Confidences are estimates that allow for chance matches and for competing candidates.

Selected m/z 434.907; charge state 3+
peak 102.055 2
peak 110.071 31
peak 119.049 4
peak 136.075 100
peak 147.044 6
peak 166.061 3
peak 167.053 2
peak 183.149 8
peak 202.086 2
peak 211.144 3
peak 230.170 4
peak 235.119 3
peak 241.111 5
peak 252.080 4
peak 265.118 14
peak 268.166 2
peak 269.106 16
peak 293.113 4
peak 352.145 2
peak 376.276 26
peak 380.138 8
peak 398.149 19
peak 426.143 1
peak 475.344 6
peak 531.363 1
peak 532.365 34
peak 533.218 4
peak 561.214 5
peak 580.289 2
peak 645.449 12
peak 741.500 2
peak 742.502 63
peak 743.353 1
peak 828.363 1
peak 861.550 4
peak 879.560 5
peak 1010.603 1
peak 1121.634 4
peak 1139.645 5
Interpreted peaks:
imm. E	102.055
imm. H	110.071
imm. Y	136.075
internal PL-CO	183.149
internal PL	211.144
cleaved tag	230.170
internal HP	235.119
internal MH-CO	241.111
a2	265.118
internal PLG	268.166
internal MH	269.106
b2	293.113
y1	376.276
internal EMH-H2O	380.138
internal EMH	398.149
y2	475.344
y3	532.365
a4	533.218
b4	561.214
y4	645.449
y5	742.502
b7	828.363
y6	879.560
y7	1010.603
y8-H2O	1121.634
y8	1139.645
Peptide matches:
1. YEMHPLGVK(+229.16) | 0.99
Modifications: a TMT 6/10/11-plex tag on K9 | Calculated mass: 1301.7005 Da | Share of listed intensity explained: 92% | Bonds covered: 8 of 8 | Protein match: D-beta-hydroxybutyrate dehydrogenase, mitochondrial (Bdh1, Q80XN0) | Location: 224-232 | Organism: Mus musculus | Order not shown by the fragments: none

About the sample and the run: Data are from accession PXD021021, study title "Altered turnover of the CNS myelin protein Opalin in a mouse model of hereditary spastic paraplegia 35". The sample comes from Mus musculus. The study asks how loss of fatty acid 2-hydroxylase (FA2H), the cause of spastic paraplegia 35, changes the protein make-up of central nervous system myelin. Brain myelin from wild-type and FA2H knockout mice aged 6, 13 and 17 months was compared by TMT-labelled quantitative proteomics. Recorded for this sample: material: brain myelin; mixed conditions: wild type and FA2H knockout at 6, 13 and 17 months. Digestion protease: trypsin. Instrument = LTQ Orbitrap Velos. Fragment peaks have been charge-reduced to 1+ wherever their charge could be determined.